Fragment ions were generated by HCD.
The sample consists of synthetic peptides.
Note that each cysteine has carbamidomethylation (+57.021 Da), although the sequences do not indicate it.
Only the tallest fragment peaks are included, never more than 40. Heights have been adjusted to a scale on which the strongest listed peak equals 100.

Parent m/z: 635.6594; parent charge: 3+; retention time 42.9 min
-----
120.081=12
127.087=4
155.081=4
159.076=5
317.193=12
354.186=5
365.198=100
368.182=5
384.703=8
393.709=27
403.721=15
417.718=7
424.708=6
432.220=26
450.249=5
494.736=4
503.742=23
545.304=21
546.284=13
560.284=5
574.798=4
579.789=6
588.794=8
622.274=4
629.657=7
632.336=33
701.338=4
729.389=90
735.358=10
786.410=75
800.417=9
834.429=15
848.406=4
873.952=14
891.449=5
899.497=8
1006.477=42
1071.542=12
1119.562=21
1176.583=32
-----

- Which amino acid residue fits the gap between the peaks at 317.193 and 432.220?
  Spacing 115.027 -> aspartate (D), residue mass 115.027.

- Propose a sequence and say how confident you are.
  ASFCRLVGDLGPSLDAAR (confidence 0.99)

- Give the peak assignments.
  365.198 y7^2; 729.389 y7; 786.410 y8; 1006.477 b9; 632.336 y6; 1176.583 b11; 393.709 y8^2; 432.220 y4; 503.742 b9^2; 1119.562 b10; 545.304 y5; 834.429 b7; 873.952 y16^2; 1071.542 y11; 317.193 y3; 120.081 immonium F; 735.358 b6; 800.417 y15^2; 588.794 b11^2; 384.703 y8-H2O^2; 899.497 y9; 629.657 prec-H2O^3; 417.718 b7^2; 579.789 b11-H2O^2; 159.076 b2; 560.284 b10^2; 368.182 b6^2; 891.449 b8; 450.249 y9^2; 127.087 int GP-CO; 155.081 int GP; 622.274 b5; 494.736 b9-H2O^2

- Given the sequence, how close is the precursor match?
  Computed m/z 635.6598, giving -0.6 ppm error.